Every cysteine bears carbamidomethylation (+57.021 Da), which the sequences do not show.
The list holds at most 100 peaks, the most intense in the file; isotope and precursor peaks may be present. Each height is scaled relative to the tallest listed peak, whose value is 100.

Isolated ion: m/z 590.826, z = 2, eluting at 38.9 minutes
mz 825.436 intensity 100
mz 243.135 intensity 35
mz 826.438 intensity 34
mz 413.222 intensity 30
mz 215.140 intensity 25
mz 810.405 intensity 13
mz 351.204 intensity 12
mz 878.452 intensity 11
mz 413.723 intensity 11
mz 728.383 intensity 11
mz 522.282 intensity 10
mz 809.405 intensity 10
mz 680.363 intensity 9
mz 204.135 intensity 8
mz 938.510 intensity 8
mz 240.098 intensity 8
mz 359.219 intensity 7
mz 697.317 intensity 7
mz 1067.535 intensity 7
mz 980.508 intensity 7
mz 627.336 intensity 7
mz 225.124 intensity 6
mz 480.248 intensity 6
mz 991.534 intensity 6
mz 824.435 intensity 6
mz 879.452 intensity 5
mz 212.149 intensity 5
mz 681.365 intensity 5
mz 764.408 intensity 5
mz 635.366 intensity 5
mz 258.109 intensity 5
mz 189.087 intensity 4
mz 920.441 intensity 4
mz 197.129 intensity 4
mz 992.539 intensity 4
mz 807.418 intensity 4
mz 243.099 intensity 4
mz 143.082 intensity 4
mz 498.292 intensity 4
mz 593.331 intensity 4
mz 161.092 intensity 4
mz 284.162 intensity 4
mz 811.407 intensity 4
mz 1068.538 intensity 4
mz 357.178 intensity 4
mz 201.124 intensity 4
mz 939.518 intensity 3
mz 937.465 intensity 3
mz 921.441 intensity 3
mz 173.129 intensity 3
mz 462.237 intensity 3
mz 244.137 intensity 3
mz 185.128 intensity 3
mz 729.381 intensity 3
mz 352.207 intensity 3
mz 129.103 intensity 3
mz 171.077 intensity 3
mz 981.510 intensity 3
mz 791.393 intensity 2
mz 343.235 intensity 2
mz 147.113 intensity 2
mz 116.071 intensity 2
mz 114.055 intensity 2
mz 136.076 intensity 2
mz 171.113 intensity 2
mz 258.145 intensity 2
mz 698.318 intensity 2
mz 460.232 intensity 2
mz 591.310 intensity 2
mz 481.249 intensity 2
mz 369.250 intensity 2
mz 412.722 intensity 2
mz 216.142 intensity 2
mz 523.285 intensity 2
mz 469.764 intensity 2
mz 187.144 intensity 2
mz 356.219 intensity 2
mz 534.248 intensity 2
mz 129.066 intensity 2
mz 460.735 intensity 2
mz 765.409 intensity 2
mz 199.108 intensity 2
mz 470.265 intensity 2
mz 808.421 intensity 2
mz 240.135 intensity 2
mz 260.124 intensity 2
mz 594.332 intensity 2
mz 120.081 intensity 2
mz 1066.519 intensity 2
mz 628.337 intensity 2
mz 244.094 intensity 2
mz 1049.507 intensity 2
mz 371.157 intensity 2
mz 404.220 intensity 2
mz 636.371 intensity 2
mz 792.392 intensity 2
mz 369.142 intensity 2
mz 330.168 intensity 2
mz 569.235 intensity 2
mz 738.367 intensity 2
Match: ELIPTEEALR(+10), very strong, 99%
Bonds covered: 7 of 9
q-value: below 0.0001
Source protein: Plectin (PLEC, Q15149)
Position in protein: 3926-3935
Ion assignments: 185.128 (y(1)) | 369.250 (y(3)) | 498.292 (y(4)) | 627.336 (y(5)) | 728.383 (y(6)) | 825.436 (y(7)) | 413.222 (y(7) 2+) | 469.764 (y(8) 2+) | 243.135 (b(2)) | 356.219 (b(3)) | 807.418 (y(7)-H2O) | 404.220 (y(7)-H2O 2+) | 225.124 (b(2)-H2O) | 215.140 (a(2)) | 171.113 (int. PT-CO) | 199.108 (int. PT) | 216.142 (a(2) isotope) | 244.137 (b(2) isotope) | 413.723 (y(7) 2+ isotope) | 470.265 (y(8) 2+ isotope) | 628.337 (y(5) isotope) | 729.381 (y(6) isotope) | 808.421 (y(7)-H2O isotope) | 826.438 (y(7) isotope)

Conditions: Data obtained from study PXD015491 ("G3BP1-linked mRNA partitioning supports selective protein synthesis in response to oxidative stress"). Species: Homo sapiens. The study asks how the stress granule nucleator G3BP1 partitions mRNAs and proteins under arsenite-induced oxidative stress in prostate cancer PC-3 cells. For proteomics, APEX proximity labelling compared heavy SILAC cells expressing APEX-G3BP1 with light SILAC cells expressing empty APEX vector, with or without arsenite. Biotinylated proteins were pulled down with streptavidin and the light and heavy samples were mixed per run. Experimental condition: strain: PC-3; material: cells; extract: streptavidin pull-down of APEX-biotinylated proteins; silac mix: light empty-vector APEX control and heavy APEX-G3BP1. The digestion used trypsin. Mass spectrometer: Orbitrap Fusion Lumos. Fragmentation method: HCD.